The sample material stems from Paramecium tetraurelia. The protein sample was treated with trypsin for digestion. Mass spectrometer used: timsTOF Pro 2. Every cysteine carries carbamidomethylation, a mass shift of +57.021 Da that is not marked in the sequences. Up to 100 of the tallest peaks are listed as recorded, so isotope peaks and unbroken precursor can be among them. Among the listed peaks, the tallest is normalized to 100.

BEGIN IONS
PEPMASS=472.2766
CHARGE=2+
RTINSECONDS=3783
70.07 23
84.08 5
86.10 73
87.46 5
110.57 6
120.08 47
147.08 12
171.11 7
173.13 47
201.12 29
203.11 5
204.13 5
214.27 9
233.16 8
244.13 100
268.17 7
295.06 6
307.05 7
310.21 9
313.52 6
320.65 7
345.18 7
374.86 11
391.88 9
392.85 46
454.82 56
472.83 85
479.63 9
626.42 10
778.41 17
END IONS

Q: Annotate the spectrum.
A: y1+ (147.08); y2+ (244.13); y3+ (345.18); b2+ (201.12); a2+ (173.13); immonium P (70.07); immonium L/I (86.10)

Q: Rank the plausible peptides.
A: {"SLIATITPQ": "95%"}

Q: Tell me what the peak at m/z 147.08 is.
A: mz=147.08; ion=y1+; description=the last residue (Q), charge 1+